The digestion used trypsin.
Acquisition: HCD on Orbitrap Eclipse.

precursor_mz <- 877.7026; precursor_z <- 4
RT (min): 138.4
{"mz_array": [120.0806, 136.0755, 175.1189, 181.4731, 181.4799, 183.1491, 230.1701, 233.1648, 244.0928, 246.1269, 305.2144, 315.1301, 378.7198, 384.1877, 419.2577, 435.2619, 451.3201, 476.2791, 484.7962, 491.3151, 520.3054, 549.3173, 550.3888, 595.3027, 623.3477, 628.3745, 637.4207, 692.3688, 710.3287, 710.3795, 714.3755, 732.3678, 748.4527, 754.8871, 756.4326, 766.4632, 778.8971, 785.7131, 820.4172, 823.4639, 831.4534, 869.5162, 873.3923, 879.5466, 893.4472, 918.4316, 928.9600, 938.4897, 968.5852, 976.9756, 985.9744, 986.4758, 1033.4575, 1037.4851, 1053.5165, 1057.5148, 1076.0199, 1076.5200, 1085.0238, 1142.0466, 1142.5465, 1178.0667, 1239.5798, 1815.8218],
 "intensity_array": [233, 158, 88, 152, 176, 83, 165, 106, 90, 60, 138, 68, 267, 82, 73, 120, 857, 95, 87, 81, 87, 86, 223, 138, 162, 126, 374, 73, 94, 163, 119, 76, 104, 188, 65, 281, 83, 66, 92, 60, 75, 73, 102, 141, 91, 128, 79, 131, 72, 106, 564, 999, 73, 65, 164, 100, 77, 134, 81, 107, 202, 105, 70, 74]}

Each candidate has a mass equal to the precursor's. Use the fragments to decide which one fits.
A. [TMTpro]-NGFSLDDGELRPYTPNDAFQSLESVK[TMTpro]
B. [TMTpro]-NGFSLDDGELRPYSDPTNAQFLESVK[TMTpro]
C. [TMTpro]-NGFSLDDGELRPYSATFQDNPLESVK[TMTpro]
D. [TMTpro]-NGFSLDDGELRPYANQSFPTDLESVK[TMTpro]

Answer: B

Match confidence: secure, 99%
Matched peaks:
imm. F 120.0806
imm. Y 136.0755
cleaved tag 305.2144
internal PTNA 384.1877
b1 419.2577
y1 451.3201
b2 476.2791
y2 550.3888
b3 623.3477
y3 637.4207
b4-H2O 692.3688
b4 710.3795
y4-H2O 748.4527
b11++ 754.8871
y4 766.4632
b5 823.4639
y5 879.5466
b6 938.4897
b15-H2O++ 976.9756
b15++ 985.9744
b15++ M+1 986.4758
b7 1053.5165
b17-H2O++ 1076.0199
b17-NH3++ 1076.5200
b17++ 1085.0238
b18++ 1142.0466
b18++ M+1 1142.5465
b9 1239.5798